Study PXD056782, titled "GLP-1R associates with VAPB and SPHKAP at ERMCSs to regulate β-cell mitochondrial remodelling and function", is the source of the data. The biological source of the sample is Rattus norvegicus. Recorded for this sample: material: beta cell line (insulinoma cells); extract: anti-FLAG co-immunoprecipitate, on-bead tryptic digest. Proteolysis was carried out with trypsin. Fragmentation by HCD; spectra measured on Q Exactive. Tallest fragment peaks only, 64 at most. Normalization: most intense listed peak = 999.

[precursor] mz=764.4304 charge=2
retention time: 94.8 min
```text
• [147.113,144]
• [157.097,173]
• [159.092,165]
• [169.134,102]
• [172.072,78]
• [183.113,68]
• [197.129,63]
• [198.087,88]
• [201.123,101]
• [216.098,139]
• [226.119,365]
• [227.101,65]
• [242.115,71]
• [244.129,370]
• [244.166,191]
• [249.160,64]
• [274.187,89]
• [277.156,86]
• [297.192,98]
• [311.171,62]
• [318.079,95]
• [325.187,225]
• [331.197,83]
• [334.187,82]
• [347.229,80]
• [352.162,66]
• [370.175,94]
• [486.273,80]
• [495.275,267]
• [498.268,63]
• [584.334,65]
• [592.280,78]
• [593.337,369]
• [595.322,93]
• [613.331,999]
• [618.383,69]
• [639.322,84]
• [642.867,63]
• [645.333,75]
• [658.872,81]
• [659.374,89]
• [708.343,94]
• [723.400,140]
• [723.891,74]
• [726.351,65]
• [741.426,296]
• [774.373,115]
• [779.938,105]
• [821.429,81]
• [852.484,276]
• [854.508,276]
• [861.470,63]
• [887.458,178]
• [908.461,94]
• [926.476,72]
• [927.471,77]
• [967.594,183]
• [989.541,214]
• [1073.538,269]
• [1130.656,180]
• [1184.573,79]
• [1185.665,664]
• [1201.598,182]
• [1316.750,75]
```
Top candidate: [+43.0058]-ISVPVHSFASLSLK
Match confidence: fairly high, 85%
Could also be: anything else - very low, 15%
Mods: carbamylation on the N-terminus; Monoisotopic mass: 1526.8457 Da; Precursor error: +0.4 ppm; Backbone bonds with an ion: 8 of 13; Measured neutral mass: 1526.846 Da
Interpreted peaks:
y(1): 147.113
y(3): 347.229
y(6): 618.383
y(8): 852.484
y(9): 989.541
y(9) 2+: 495.275
y(11): 1185.665
y(11) 2+: 593.337
y(12) 2+: 642.867
b(1): 157.097
b(2): 244.129
y(9)-H2O 2+: 486.273
y(11)-H2O 2+: 584.334
b(2)-H2O: 226.119
b(3)-H2O: 325.187
internal-PVH: 334.187
internal-PVHSFA: 639.322